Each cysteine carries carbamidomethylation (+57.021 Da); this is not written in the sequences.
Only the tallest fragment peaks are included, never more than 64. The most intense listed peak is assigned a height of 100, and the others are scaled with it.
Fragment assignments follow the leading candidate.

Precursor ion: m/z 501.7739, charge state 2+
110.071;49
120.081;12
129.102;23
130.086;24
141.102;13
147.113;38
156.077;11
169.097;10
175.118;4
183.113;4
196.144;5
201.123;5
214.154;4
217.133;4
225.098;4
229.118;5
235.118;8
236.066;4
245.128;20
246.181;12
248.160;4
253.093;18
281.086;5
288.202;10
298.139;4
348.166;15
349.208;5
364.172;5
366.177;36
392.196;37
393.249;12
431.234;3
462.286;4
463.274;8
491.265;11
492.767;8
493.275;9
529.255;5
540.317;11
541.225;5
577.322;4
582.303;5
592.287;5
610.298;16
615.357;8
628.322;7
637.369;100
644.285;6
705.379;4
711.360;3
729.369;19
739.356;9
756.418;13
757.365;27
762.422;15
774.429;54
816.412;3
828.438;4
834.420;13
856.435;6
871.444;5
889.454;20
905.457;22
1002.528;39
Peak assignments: y1 (147.113); y2 (246.181); y3 (393.249); y4 (540.317); y5 (637.369); y6 (774.429); y7 (889.454); b2 (229.118); b3 (366.177); b5 (610.298); b6 (757.365); b7 (856.435); y1-H2O (129.102); y1-NH3 (130.086); y7-H2O (871.444); b3-H2O (348.166); b5-H2O (592.287); b6-H2O (739.356); a2 (201.123); a5 (582.303); a6 (729.369); a7 (828.438); precursor-H2O(2+) (492.767); internal PF-CO (217.133); internal DH-CO (225.098); internal HP (235.118); internal PF (245.128); internal DH (253.093); internal PFF (392.196); internal PFFV (491.265); internal HPFF (529.255); imm. H (110.071); imm. F (120.081)
Matches:
1. LDHPFFVK	99%
Mods: none; Formula: C50H71N11O11; Theoretical neutral mass: 1001.5335 Da; Matched intensity: 71%; Backbone bonds with an ion: 7 of 7; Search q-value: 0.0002; Order taken from the database: none

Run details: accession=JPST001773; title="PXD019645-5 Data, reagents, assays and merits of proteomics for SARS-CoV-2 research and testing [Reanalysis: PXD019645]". Proteolytic enzyme: trypsin. The instrument used was Orbitrap Fusion Lumos.